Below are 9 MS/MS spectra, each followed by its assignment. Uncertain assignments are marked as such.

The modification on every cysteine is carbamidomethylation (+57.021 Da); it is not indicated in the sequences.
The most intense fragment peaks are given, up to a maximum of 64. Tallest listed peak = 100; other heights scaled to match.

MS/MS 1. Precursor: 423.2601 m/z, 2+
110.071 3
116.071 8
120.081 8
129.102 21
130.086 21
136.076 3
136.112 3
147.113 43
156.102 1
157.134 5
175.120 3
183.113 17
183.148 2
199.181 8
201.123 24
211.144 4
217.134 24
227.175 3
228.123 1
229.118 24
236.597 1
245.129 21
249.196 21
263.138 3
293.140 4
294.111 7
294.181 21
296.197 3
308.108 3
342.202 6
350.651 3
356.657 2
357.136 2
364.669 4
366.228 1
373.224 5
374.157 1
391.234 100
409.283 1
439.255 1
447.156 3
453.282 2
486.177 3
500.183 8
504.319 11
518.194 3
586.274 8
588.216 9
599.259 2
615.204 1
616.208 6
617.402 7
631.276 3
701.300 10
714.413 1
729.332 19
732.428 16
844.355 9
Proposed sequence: LDLLPFK
ID confidence: highly likely
Competing matches: none in contention
Precursor mass error: -0.2 ppm
Explained intensity: 66%
Peak assignments: Imm-F at 120.081, y1-H2O at 129.102, y1-NH3 at 130.086, y1 at 147.113, int LP-CO at 183.148, int LL-CO at 199.181, a2 at 201.123, int LP at 211.144, int PF-CO at 217.134, int LL at 227.175, b2 at 229.118, int PF at 245.129, y2 at 294.181, b3 at 342.202, y3-H2O at 373.224, y3 at 391.234, int DLLP at 439.255, y4 at 504.319, y5 at 617.402, y6-H2O at 714.413, y6 at 732.428

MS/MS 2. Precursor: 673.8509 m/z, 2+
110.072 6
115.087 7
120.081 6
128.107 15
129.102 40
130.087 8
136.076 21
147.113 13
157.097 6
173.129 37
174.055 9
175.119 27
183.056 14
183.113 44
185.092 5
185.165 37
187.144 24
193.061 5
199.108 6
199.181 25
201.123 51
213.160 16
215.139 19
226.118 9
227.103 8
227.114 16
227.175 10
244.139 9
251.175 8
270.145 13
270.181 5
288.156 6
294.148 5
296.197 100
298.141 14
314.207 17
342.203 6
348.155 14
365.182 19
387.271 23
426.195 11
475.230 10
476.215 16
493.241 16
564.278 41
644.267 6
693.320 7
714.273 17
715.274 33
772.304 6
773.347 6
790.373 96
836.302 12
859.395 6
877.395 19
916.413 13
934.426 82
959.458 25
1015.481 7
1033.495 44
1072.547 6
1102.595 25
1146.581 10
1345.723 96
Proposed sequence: no peptide assigned

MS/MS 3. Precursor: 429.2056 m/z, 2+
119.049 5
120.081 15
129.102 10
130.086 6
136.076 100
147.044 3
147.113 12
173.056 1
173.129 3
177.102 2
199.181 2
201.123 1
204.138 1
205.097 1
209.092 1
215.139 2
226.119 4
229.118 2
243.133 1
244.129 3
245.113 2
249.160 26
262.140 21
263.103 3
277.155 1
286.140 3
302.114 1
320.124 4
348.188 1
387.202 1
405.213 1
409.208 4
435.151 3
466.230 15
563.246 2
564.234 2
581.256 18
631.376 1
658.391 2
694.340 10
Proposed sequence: YLDGFDK
ID confidence: almost certain
Competing matches: none in contention
Precursor mass error: -0.0 ppm
Explained intensity: 90%
Peak assignments: Imm-F at 120.081, y1-H2O at 129.102, y1-NH3 at 130.086, Imm-Y at 136.076, y1 at 147.113, int DG at 173.056, int GF-CO at 177.102, int LD-CO at 201.123, int GF at 205.097, int LD at 229.118, y2-H2O at 244.129, y2-NH3 at 245.113, a2 at 249.160, y2 at 262.140, int FD at 263.103, b2 at 277.155, int LDG at 286.140, int DGF at 320.124, y3 at 409.208, int DGFD at 435.151, y4 at 466.230, y5-H2O at 563.246, y5-NH3 at 564.234, y5 at 581.256, y6 at 694.340

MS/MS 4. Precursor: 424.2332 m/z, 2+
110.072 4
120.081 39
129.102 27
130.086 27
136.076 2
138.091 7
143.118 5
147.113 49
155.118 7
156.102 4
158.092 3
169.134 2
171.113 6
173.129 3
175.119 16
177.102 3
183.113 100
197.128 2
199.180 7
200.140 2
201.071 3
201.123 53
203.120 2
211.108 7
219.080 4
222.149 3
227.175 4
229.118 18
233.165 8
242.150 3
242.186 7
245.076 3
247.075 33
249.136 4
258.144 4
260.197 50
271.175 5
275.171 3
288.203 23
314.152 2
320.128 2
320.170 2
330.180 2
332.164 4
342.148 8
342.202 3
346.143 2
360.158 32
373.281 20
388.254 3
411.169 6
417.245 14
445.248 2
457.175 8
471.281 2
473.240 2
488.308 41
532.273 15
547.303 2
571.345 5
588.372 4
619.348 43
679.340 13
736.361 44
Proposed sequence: EVMDILK
ID confidence: highly likely
Competing matches: none in contention
Precursor mass error: -0.3 ppm
Explained intensity: 54%
Peak assignments: y1-H2O at 129.102, y1-NH3 at 130.086, y1 at 147.113, int IL-CO at 199.180, a2 at 201.123, b2-H2O at 211.108, int MD-CO at 219.080, int IL at 227.175, b2 at 229.118, y2-H2O at 242.186, int MD at 247.075, y2 at 260.197, a3 at 332.164, b3-H2O at 342.148, int DIL at 342.202, int VMD at 346.143, b3 at 360.158, y3 at 373.281, b4-H2O at 457.175, y4-NH3 at 471.281, int MDIL at 473.240, y4 at 488.308, y5 at 619.348

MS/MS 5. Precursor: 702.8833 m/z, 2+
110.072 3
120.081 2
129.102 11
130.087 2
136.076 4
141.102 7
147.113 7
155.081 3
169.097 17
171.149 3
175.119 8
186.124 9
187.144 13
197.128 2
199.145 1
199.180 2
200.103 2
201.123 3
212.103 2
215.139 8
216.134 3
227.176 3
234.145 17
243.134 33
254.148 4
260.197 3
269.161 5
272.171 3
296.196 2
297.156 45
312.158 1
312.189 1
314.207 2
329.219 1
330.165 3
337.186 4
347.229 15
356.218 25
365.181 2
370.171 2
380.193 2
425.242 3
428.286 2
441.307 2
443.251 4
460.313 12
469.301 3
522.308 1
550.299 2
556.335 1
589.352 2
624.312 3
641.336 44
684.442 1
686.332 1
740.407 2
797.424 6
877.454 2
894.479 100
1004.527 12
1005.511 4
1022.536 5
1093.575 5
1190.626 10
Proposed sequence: no reliable match

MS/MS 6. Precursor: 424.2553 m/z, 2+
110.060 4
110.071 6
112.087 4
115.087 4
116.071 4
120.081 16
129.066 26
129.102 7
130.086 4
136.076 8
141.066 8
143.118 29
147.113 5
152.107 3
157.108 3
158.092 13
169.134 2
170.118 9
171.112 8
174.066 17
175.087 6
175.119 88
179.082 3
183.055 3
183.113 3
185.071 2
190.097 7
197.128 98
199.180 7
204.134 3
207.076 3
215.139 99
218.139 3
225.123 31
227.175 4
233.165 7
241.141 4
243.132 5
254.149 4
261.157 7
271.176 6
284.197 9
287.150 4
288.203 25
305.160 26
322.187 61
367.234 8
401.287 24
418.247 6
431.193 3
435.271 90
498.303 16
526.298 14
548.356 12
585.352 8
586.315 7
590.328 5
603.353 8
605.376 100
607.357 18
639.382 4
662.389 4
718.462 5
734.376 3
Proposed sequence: ELGLIFR
ID confidence: almost certain
Competing matches: none in contention
Precursor mass error: -0.3 ppm
Explained intensity: 61%
Peak assignments: Imm-R-NH3 at 112.087, Imm-F at 120.081, int LG-CO at 143.118, y1-H2O at 157.108, y1-NH3 at 158.092, int LG at 171.112, y1 at 175.119, int LI-CO at 199.180, a2 at 215.139, b2-H2O at 225.123, int LI at 227.175, int IF-CO at 233.165, b2 at 243.132, int IF at 261.157, int LGL at 284.197, y2-NH3 at 305.160, y2 at 322.187, y3-NH3 at 418.247, y3 at 435.271, y4 at 548.356, y5 at 605.376, y6 at 718.462

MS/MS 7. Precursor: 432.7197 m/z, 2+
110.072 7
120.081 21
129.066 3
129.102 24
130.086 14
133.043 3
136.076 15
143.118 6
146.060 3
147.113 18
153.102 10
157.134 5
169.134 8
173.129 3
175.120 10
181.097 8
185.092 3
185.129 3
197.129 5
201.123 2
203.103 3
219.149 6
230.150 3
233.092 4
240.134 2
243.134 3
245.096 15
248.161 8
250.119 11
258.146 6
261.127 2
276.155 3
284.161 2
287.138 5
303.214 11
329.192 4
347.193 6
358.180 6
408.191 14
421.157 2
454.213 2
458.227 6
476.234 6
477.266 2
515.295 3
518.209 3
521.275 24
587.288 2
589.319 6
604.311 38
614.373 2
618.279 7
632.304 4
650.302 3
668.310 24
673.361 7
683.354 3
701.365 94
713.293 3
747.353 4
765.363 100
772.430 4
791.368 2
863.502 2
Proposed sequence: VPM[+15.9949]LCTK
ID confidence: almost certain
Competing matches: none in contention
Precursor mass error: +0.4 ppm
Explained intensity: 62%
Peak assignments: y1-H2O at 129.102, y1-NH3 at 130.086, Imm-C(cam) at 133.043, y1 at 147.113, a2 at 169.134, b2 at 197.129, y2-H2O at 230.150, y2 at 248.161, int PM[+15.9949]L at 358.180, y3 at 408.191, int M[+15.9949]LC at 421.157, int PM[+15.9949]LC at 518.209, y4 at 521.275, y5-CH4SO at 604.311, y5-H2O at 650.302, y5 at 668.310, y6-CH4SO at 701.365, y6-H2O at 747.353, y6 at 765.363

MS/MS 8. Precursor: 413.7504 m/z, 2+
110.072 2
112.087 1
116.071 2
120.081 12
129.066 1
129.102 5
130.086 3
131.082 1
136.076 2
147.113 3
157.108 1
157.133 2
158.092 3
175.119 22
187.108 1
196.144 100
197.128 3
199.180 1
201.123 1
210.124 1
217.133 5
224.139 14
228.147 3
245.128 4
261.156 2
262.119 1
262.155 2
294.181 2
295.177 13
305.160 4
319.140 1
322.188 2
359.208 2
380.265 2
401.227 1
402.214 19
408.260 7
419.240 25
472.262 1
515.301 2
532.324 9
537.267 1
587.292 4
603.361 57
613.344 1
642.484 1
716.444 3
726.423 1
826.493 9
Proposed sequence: unknown

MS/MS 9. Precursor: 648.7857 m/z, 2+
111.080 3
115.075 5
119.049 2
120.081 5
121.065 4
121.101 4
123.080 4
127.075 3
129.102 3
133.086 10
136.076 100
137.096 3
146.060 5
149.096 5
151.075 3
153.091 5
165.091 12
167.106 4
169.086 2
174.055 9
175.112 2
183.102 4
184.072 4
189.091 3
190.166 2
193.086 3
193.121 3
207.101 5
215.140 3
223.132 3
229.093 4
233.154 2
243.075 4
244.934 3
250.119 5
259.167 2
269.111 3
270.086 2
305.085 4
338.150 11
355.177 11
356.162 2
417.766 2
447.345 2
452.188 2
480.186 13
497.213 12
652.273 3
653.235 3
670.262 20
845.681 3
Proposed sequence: unassigned

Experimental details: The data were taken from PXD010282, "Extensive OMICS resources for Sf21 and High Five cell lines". The study covers Spodoptera frugiperda and Trichoplusia ni. Protease: trypsin. The peak lists were processed by MaxQuant, which moves fragments of known charge to their 1+ m/z.